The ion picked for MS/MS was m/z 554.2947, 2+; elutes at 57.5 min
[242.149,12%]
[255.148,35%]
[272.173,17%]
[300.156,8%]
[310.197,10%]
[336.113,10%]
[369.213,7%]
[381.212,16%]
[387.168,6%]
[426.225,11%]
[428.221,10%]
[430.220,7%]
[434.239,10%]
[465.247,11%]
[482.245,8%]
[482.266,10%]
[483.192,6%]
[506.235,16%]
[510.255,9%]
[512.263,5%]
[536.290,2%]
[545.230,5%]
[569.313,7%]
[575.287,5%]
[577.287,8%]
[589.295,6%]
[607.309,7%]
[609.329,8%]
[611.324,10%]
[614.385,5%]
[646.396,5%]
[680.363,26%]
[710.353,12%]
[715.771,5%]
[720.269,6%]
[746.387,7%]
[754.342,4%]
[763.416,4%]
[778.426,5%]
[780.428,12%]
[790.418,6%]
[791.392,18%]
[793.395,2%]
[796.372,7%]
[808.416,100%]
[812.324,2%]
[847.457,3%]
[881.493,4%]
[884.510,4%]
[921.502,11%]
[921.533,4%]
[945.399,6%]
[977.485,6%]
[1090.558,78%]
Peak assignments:
381.212	y3 +FSK
510.255	y4 +E
609.329	y5 +V
680.363	y6 +A
808.416	y7 +Q
921.502	y8 +I
428.221	b3 +WIQ
790.418	y7-18
791.392	y7-17
482.245	b4-17
710.353	b6-17
272.173	a2
300.156	int AVE
Candidate peptides:
1. WIQAVEFSK, 99%
Formula: C53H78N12O14
Precursor error: -1.1 ppm
Intensity explained: 40%
Backbone bonds with an ion: 6 of 8
Measured neutral mass: 1106.575 Da
Order not fixed by the main ion series: F7-K9

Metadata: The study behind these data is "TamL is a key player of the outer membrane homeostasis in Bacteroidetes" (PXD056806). Organism: Flavobacterium johnsoniae. Experimental condition: medium: CYE medium. Digestion: trypsin. The instrument used was timsTOF Pro.